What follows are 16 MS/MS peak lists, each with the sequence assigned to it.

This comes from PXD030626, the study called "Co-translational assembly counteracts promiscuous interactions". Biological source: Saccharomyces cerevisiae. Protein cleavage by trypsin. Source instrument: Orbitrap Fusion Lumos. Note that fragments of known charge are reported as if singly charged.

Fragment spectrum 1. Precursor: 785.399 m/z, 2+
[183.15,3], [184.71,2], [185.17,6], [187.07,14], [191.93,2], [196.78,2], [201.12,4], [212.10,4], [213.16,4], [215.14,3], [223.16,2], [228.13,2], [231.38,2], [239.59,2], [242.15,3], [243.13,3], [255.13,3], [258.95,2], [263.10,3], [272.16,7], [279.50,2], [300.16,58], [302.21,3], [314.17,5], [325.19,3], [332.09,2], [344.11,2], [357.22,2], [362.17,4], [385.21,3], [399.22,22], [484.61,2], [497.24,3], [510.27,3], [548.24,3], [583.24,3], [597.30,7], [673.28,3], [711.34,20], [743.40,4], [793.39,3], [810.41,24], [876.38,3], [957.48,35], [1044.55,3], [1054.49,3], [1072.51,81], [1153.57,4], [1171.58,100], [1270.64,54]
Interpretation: DAIVVDFVNSSTFR (secure, 99%)
Mods: none; Residues the ladder does not order: D1-A2, S11-R14
Peaks accounted for:
mz,ion
510.27,y(4)
597.30,y(5)
711.34,y(6)
810.41,y(7)
957.48,y(8)
1072.51,y(9)
1171.58,y(10)
1270.64,y(11)
187.07,b(2)
300.16,b(3)
399.22,b(4)
793.39,y(7)-NH3
1054.49,y(9)-H2O
1153.57,y(10)-H2O
272.16,a(3)
185.17,internal IV-CO
213.16,internal IV
263.10,internal DF
314.17,internal VVD
362.17,internal VDF

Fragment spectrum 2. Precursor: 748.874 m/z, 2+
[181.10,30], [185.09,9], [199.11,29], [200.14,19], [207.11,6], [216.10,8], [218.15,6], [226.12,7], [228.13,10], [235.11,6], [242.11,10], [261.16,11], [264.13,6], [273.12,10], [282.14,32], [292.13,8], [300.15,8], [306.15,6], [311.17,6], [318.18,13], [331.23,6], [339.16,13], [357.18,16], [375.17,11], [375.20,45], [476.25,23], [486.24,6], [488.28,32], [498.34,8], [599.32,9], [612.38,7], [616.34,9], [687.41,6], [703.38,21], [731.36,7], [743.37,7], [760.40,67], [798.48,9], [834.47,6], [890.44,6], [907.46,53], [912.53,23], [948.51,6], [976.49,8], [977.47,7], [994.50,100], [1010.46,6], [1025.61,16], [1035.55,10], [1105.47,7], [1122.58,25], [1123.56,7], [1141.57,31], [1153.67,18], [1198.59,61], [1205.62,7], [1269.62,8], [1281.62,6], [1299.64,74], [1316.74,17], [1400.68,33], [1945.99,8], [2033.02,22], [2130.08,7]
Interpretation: NLM[+15.9949]SSNFDLQLAK (probable, 90%)
Mods: oxidation on M3; Residues the ladder does not order: N1-L2, D8-Q10, A12-K13
Peaks accounted for:
mz,ion
218.15,y(2)
331.23,y(3)
687.41,y(6)
834.47,y(7)
948.51,y(8)
1035.55,y(9)
1122.58,y(10)
1269.62,y(11)
228.13,b(2)
375.17,b(3)
1205.62,y(11)-CH4SO
311.17,b(3)-CH4SO
200.14,a(2)

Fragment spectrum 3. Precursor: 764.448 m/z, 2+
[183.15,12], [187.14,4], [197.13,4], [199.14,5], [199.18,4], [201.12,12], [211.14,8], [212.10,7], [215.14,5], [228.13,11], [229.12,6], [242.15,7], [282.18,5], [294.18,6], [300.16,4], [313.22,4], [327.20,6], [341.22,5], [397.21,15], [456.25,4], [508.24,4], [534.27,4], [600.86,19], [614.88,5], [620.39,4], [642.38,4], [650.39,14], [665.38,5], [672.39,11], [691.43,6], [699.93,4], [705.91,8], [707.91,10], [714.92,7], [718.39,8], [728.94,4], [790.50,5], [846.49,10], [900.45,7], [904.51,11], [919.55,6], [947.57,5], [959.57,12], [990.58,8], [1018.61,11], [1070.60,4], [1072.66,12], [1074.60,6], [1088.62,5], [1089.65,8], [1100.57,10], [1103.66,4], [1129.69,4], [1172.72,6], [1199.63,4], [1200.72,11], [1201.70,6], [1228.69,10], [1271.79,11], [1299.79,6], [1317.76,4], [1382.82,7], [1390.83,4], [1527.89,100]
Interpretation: EILAYGAKLLPPSR (probable, 90%)
Mods: none; Residues the ladder does not order: I2-A7, P11-R14
Peaks accounted for:
mz,ion
699.93,y(13)++
718.39,b(7)
846.49,b(8)
959.57,b(9)
1072.66,b(10)
691.43,y(13)-NH3++
215.14,a(2)

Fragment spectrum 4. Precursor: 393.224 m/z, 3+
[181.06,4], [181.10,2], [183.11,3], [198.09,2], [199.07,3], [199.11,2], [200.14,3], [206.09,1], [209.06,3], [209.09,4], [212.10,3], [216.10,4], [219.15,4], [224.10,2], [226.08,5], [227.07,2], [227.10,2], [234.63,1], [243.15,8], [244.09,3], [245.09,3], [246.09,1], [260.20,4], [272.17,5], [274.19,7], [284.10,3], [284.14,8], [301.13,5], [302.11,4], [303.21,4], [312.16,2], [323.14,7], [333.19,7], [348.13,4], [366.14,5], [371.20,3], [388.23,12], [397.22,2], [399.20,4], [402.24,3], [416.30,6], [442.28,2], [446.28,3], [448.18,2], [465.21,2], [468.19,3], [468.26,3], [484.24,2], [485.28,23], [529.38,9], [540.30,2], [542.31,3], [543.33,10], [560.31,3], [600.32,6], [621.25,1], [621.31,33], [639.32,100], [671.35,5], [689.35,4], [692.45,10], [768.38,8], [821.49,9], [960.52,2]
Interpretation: LNEEYLIKR (probable, 90%)
Mods: none; Residues the ladder does not order: L1-E3, K8-R9
Peaks accounted for:
mz,ion
303.21,y(2)
416.30,y(3)
529.38,y(4)
692.45,y(5)
821.49,y(6)
402.24,y(6)-H2O++
200.14,a(2)

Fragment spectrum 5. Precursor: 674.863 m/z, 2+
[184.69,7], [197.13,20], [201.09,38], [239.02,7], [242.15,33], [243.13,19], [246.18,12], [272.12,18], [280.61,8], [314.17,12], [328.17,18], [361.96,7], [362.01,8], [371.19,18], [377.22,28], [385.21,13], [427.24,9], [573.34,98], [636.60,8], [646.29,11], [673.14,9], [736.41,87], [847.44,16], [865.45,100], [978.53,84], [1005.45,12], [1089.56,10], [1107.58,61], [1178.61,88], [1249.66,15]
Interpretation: VAAELEYPVMVK (secure, 99%)
Mods: none; Residues the ladder does not order: P8-V9, V11-K12
Peaks accounted for:
mz,ion
246.18,y(2)
377.22,y(3)
573.34,y(5)
736.41,y(6)
865.45,y(7)
978.53,y(8)
1107.58,y(9)
1178.61,y(10)
1249.66,y(11)
242.15,b(3)
371.19,b(4)
847.44,y(7)-H2O
1089.56,y(9)-H2O
197.13,internal PV
201.09,internal AE
243.13,internal EL
272.12,internal AAE
314.17,internal AEL
328.17,internal PVM
385.21,internal AAEL
427.24,internal PVMV

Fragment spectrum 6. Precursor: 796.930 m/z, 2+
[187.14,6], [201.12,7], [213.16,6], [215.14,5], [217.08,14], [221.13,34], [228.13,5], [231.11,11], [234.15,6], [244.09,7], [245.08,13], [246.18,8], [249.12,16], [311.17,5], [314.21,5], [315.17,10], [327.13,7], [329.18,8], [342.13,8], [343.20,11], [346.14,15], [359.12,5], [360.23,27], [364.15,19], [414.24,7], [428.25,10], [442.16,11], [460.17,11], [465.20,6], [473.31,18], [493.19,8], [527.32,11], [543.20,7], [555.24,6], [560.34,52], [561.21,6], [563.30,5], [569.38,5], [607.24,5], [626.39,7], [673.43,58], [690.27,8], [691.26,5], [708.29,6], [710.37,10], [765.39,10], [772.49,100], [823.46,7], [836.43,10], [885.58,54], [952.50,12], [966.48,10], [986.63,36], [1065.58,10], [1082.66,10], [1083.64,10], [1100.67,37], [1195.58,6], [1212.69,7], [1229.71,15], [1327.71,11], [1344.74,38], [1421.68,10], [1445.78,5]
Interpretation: FTDENTIVLSLNVK (secure, 99%)
Mods: none; Residues the ladder does not order: V13-K14
Peaks accounted for:
mz,ion
246.18,y(2)
360.23,y(3)
473.31,y(4)
560.34,y(5)
673.43,y(6)
772.49,y(7)
885.58,y(8)
986.63,y(9)
1100.67,y(10)
1229.71,y(11)
1344.74,y(12)
1445.78,y(13)
249.12,b(2)
364.15,b(3)
493.19,b(4)
607.24,b(5)
708.29,b(6)
343.20,y(3)-NH3
1082.66,y(10)-H2O
1083.64,y(10)-NH3
1212.69,y(11)-NH3
1327.71,y(12)-NH3
231.11,b(2)-H2O
346.14,b(3)-H2O
690.27,b(6)-H2O
691.26,b(6)-NH3
221.13,a(2)
465.20,a(4)
187.14,internal TI-CO
201.12,internal LS
213.16,internal IV
215.14,internal TI
217.08,internal TD
228.13,internal LN
244.09,internal EN
245.08,internal DE
311.17,internal NTI-H2O
314.21,internal TIV
315.17,internal SLN
329.18,internal NTI
359.12,internal DEN
414.24,internal SLNV
428.25,internal NTIV
460.17,internal TDEN

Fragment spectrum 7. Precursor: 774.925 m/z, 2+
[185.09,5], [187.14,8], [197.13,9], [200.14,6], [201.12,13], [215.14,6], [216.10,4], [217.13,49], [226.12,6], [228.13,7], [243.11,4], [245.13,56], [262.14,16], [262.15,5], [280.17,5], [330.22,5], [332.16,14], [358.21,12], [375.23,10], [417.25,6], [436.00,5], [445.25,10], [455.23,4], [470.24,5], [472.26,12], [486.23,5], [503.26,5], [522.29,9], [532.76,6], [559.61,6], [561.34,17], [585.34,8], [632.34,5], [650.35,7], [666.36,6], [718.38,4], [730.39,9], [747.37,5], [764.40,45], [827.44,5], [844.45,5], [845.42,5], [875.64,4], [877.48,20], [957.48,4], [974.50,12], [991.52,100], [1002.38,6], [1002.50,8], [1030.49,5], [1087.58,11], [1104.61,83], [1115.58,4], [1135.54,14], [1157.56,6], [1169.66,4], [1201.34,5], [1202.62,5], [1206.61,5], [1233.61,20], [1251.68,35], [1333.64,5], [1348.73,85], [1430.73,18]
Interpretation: ISPFININQFIDK (secure, 99%)
Mods: none; Residues the ladder does not order: D12-K13
Peaks accounted for:
mz,ion
262.14,y(2)
375.23,y(3)
522.29,y(4)
650.35,y(5)
764.40,y(6)
877.48,y(7)
991.52,y(8)
1104.61,y(9)
1251.68,y(10)
1348.73,y(11)
718.38,y(12)++
201.12,b(2)
445.25,b(4)
632.34,y(5)-H2O
747.37,y(6)-NH3
974.50,y(8)-NH3
1087.58,y(9)-NH3
666.36,y(11)-NH3++
280.17,b(3)-H2O
417.25,a(4)
185.09,internal SP
200.14,internal IN-CO
217.13,internal PF-CO
228.13,internal IN
243.11,internal NQ
245.13,internal PF
332.16,internal SPF
358.21,internal PFI
470.24,internal NINQ
472.26,internal PFIN
503.26,internal INQF
585.34,internal PFINI

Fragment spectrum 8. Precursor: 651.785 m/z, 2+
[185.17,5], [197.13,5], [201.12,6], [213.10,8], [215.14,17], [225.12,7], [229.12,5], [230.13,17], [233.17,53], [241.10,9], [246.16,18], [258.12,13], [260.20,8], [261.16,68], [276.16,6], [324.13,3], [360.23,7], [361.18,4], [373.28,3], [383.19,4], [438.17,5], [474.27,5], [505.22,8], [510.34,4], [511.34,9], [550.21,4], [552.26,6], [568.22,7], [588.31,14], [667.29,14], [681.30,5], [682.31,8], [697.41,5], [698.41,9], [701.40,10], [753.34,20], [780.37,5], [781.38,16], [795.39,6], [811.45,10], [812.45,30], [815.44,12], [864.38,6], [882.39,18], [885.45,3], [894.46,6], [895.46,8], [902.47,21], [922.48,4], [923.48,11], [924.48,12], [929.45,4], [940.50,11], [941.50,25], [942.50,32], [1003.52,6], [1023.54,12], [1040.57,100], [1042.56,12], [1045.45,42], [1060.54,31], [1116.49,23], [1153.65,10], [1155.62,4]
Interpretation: WAYETFNDEK (secure, 99%)
Mods: none; Residues the ladder does not order: T5-F6, N7-D8, E9-K10
Peaks accounted for:
mz,ion
276.16,y(2)
505.22,y(4)
753.34,y(6)
882.39,y(7)
1045.45,y(8)
1116.49,y(9)
258.12,b(2)
864.38,y(7)-H2O
230.13,a(2)

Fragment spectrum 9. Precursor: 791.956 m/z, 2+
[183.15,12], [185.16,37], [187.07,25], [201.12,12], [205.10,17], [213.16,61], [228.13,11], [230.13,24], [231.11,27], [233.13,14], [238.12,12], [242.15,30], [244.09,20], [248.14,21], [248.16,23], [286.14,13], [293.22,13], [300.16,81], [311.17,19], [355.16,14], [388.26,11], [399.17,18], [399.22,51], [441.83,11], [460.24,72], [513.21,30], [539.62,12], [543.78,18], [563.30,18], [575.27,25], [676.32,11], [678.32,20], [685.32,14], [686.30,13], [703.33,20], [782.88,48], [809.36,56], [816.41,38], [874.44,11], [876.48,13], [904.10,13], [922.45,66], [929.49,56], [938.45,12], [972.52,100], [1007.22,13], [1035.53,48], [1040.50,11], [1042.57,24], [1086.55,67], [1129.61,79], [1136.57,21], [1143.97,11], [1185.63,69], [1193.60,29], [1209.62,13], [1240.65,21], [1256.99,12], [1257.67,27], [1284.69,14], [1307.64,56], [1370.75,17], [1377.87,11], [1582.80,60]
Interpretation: LVLQSILIQDPDTK (secure, 99%)
Mods: none; Residues the ladder does not order: L1-V2, P11-D12, T13-K14
Peaks accounted for:
mz,ion
248.16,y(2)
460.24,y(4)
575.27,y(5)
703.33,y(6)
816.41,y(7)
929.49,y(8)
1042.57,y(9)
1129.61,y(10)
1257.67,y(11)
1370.75,y(12)
213.16,b(2)
685.32,y(6)-H2O
686.30,y(6)-NH3
1240.65,y(11)-NH3
185.16,a(2)

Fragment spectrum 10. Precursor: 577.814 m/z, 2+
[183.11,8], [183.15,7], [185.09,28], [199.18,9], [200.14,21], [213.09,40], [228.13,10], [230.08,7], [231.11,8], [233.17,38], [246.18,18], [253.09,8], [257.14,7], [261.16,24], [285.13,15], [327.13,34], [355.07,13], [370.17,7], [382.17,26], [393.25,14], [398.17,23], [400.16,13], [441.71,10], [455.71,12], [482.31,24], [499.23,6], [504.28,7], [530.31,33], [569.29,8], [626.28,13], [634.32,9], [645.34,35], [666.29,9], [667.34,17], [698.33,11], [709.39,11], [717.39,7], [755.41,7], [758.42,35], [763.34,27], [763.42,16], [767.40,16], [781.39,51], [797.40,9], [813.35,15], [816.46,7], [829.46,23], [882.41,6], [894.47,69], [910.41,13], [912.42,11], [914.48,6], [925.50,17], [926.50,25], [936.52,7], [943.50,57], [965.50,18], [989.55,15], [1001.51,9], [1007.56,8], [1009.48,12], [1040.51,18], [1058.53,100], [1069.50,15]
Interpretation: FLINYSLER (secure, 99%)
Mods: none; Residues the ladder does not order: S6-R9
Peaks accounted for:
mz,ion
504.28,y(4)
667.34,y(5)
781.39,y(6)
894.47,y(7)
1007.56,y(8)
261.16,b(2)
989.55,y(8)-H2O
233.17,a(2)

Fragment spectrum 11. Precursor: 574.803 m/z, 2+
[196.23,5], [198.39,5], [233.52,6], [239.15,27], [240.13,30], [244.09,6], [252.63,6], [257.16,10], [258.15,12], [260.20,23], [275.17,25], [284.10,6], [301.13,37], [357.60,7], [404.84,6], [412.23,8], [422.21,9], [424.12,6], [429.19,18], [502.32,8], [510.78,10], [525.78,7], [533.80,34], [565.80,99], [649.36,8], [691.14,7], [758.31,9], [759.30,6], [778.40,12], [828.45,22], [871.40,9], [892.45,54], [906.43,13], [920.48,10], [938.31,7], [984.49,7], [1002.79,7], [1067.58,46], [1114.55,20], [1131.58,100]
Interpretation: QKNEM[+15.9949]EILK (secure, 99%)
Mods: oxidation on M5; Residues the ladder does not order: E6-I7, L8-K9
Peaks accounted for:
mz,ion
260.20,y(2)
502.32,y(4)
649.36,y(5)
778.40,y(6)
892.45,y(7)
510.78,y(8)++
257.16,b(2)
828.45,y(7)-CH4SO
239.15,b(2)-H2O
240.13,b(2)-NH3
758.31,b(6)-H2O
759.30,b(6)-NH3
871.40,b(7)-H2O
984.49,b(8)-H2O
565.80,precursor-H2O++
244.09,internal NE

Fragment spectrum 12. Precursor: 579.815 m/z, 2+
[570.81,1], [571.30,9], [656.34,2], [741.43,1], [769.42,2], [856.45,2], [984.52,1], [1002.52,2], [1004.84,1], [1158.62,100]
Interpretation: RQEELISQR (secure, 99%)
Mods: none; Residues the ladder does not order: Q2-L5
Peaks accounted for:
mz,ion
1002.52,y(8)
656.34,b(5)
769.42,b(6)
856.45,b(7)
984.52,b(8)
741.43,a(6)
570.81,precursor-H2O++
571.30,precursor-NH3++
1158.62,precursor

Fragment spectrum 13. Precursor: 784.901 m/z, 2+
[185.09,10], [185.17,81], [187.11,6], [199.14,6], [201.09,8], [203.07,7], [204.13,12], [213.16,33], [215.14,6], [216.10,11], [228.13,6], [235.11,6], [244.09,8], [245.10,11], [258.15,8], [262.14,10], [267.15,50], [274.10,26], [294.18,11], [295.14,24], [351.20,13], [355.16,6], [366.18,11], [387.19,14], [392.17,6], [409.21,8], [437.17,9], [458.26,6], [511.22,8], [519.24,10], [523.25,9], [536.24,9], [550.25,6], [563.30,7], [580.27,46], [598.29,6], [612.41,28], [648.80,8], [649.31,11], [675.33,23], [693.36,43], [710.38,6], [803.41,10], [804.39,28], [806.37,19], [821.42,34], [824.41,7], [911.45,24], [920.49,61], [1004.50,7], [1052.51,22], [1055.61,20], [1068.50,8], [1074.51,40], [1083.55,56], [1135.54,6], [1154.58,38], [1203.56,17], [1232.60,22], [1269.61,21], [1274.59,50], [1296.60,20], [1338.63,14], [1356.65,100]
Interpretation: LVSDAYVQLGNDFK (secure, 99%)
Mods: none; Residues the ladder does not order: L1-V2, F13-K14
Peaks accounted for:
mz,ion
294.18,y(2)
409.21,y(3)
523.25,y(4)
580.27,y(5)
693.36,y(6)
821.42,y(7)
920.49,y(8)
1083.55,y(9)
1154.58,y(10)
1269.61,y(11)
1356.65,y(12)
213.16,b(2)
803.41,y(7)-H2O
804.39,y(7)-NH3
1338.63,y(12)-H2O
185.17,a(2)
187.11,internal VS
203.07,internal SD
228.13,internal VQ
235.11,internal AY
274.10,internal SDA
437.17,internal SDAY

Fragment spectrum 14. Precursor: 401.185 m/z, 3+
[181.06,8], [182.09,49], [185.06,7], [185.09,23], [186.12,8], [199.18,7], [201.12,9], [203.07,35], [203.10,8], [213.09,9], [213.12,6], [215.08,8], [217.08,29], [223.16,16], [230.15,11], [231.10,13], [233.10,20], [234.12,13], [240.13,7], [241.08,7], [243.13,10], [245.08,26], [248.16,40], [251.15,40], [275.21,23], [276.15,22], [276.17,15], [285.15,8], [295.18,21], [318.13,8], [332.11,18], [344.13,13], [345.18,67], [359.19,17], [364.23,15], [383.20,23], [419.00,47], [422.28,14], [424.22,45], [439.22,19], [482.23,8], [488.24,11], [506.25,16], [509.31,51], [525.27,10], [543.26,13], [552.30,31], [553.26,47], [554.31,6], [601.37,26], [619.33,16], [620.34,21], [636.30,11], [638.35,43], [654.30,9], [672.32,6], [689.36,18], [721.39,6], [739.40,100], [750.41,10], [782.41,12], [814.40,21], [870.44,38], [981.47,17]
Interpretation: SDEMTESFKK (secure, 99%)
Mods: none; Residues the ladder does not order: S1-D2
Peaks accounted for:
mz,ion
275.21,y(2)
422.28,y(3)
509.31,y(4)
638.35,y(5)
739.40,y(6)
870.44,y(7)
203.07,b(2)
332.11,b(3)
620.34,y(5)-H2O
721.39,y(6)-H2O
981.47,y(8)-H2O
185.06,b(2)-H2O
318.13,internal TES

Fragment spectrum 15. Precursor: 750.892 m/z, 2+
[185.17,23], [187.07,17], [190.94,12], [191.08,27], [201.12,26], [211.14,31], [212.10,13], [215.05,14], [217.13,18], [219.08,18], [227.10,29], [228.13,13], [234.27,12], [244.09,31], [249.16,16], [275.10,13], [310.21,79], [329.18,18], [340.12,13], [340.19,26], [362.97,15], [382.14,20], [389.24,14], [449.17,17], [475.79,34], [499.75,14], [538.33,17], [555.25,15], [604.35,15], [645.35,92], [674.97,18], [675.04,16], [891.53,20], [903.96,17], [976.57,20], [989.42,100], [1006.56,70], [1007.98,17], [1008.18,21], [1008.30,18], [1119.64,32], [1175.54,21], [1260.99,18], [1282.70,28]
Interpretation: SMYLDYLNQLIK (probable, 90%)
Mods: none; Residues the ladder does not order: S1-M2, Y6-K12
Peaks accounted for:
mz,ion
891.53,y(7)
1006.56,y(8)
1119.64,y(9)
1282.70,y(10)
219.08,b(2)
382.14,b(3)
191.08,a(2)

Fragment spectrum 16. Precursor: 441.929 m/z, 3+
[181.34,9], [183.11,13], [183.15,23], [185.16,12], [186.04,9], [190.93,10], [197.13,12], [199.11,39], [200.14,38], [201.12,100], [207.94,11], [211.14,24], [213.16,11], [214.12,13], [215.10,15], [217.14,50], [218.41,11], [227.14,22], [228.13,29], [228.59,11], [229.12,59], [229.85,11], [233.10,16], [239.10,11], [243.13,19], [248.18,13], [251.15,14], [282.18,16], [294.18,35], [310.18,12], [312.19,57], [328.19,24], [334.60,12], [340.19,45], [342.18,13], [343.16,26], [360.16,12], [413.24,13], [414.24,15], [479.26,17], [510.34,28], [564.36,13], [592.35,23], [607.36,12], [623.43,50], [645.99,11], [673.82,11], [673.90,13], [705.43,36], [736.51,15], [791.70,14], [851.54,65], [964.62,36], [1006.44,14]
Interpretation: VEMLDILHILK (secure, 99%)
Mods: none; Residues the ladder does not order: V1-E2, H8-K11
Peaks accounted for:
mz,ion
510.34,y(4)
623.43,y(5)
736.51,y(6)
851.54,y(7)
964.62,y(8)
229.12,b(2)
360.16,b(3)
201.12,a(2)
479.26,internal DILH